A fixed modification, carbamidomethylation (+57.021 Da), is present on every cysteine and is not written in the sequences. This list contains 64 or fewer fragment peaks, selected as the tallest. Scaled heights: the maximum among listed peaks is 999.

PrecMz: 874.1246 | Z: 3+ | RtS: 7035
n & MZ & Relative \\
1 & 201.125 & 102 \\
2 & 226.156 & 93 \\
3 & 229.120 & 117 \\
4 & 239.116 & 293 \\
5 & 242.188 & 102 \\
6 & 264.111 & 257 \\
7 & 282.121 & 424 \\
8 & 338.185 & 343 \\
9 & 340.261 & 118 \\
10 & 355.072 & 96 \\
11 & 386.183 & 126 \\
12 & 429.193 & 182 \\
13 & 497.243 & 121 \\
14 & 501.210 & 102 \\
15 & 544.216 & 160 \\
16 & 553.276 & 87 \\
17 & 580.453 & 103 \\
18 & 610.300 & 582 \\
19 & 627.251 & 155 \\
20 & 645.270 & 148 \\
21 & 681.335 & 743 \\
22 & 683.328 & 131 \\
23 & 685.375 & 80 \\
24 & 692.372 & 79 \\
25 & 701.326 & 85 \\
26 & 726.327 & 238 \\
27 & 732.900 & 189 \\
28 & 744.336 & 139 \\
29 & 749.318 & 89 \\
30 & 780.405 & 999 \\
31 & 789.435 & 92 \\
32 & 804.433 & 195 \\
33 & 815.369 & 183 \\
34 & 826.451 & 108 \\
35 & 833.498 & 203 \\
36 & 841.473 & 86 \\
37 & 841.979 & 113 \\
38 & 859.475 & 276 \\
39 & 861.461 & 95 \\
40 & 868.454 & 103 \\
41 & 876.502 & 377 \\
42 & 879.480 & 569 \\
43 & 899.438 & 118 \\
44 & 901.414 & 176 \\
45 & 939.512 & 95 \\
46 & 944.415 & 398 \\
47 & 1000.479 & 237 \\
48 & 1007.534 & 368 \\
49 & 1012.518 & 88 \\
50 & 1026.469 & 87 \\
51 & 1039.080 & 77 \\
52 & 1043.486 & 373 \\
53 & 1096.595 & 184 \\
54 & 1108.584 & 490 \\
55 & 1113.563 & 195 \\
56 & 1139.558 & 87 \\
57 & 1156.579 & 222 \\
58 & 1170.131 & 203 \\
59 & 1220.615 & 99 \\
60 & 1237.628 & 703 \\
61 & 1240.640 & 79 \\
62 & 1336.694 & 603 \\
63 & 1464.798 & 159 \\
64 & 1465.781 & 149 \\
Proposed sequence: (carb)-THFDTVAEVLKVETQVVAGTNYR
Est. probability: 90%
Modified residues: carbamylation on the N-terminus
Chemical formula: C115H182N32O38
Error: +8.7 ppm
Share of listed intensity explained: 72%
Protein's organism: Ixodes scapularis
Annotation: 201.125: internal-TV, 229.120: internal-EV, 242.188: internal-LK, 264.111: b2-H2O+, 282.121: b2+, 338.185: y2+, 429.193: b3+, 501.210: internal-HFDT, 544.216: b4+, 553.276: y4+, 610.300: y5+, 627.251: b5-H2O+, 645.270: b5+, 681.335: y6+, 692.372: b12++, 726.327: b6-H2O+, 732.900: y13++, 744.336: b6+, 780.405: y7+, 789.435: y14++, 815.369: b7+, 861.461: y8-H2O+, 868.454: p-NH3+++, 879.480: y8+, 944.415: b8+, 1007.534: y9+, 1039.080: y19++, 1043.486: b9+, 1096.595: y20++, 1108.584: y10+, 1156.579: b10+, 1170.131: y21++, 1220.615: y11-NH3+, 1237.628: y11+, 1336.694: y12+, 1464.798: y13+

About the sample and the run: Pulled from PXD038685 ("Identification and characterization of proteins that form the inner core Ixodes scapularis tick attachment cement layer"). Organisms in this study: Ixodes scapularis and Oryctolagus cuniculus. Experimental condition: extract: urea protein extract, trypsin digest. Peptides were generated by digestion with trypsin. The spectra were recorded on Q Exactive HF.